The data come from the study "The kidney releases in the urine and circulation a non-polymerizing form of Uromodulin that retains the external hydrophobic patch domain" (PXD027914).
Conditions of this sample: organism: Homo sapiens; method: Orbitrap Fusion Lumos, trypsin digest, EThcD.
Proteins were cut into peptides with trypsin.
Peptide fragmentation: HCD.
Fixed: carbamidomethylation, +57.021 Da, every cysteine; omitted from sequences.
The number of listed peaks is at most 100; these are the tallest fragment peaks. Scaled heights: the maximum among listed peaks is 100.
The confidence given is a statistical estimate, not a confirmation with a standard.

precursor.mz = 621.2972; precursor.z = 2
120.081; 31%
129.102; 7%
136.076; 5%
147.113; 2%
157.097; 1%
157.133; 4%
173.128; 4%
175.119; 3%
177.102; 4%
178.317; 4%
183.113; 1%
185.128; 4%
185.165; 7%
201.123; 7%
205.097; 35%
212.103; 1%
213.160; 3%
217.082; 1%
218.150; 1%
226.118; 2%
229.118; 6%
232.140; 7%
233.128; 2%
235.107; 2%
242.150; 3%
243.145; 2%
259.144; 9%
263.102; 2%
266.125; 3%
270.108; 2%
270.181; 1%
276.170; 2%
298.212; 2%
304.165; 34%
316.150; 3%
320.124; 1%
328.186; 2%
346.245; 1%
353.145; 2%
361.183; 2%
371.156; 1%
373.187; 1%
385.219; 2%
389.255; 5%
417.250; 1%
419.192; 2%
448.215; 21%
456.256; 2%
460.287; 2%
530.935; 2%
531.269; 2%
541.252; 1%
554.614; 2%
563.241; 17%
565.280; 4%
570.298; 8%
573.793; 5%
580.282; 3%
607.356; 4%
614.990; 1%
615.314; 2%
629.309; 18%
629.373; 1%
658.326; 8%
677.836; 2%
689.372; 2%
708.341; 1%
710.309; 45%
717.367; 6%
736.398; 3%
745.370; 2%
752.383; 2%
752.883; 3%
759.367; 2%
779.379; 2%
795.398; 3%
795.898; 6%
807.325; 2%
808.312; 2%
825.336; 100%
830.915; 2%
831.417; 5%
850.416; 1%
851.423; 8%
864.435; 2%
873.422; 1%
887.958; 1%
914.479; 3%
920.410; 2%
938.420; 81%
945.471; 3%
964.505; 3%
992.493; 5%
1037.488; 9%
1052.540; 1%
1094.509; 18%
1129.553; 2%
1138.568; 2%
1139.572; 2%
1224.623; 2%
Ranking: {"FGVIDFDSEGR": 0.90}
Modifications: none
Chemical formula: C55H80N14O19
Mass error: +6.0 ppm
Matched intensity: 69%
Cleavages seen: 10 of 10
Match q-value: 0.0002
Measured neutral mass: 1240.580 Da
Residues the ladder does not order: none
Peak assignments: y_1 175.119; y_2 232.140; y_3 361.183; y_4 448.215; y_5 563.241; y_6 710.309; y_7 825.336; y_8 938.420; y_9 1037.488; y_10 1094.509; b_2 205.097; b_3 304.165; b_4 417.250; y_7-H2O 807.325; y_7-NH3 808.312; y_8-H2O 920.410; a_2 177.102; a_3 276.170; a_4 389.255; internal GV-CO 129.102; internal GV 157.097; internal VI-CO 185.165; internal ID-CO 201.123; internal VI 213.160; internal SE 217.082; internal ID 229.118; internal DF-CO 235.107; internal DF 263.102; internal GVI 270.181; internal VID 328.186; F immonium 120.081
Probable second peptide in the scan: RLDANFFQHQPYLDEFNKAK/4 at m/z 621.06, with y_1 147.113; y_2 218.150; y_3 346.245; b_3 385.219; b_4 456.256; y_4 460.287; b_5 570.298; y_5 607.356; b_6 717.367; y_6 736.398; y_7 851.423; b_7 864.435; y_8 964.505; b_8 992.493; b_9 1129.553; y_10 1224.623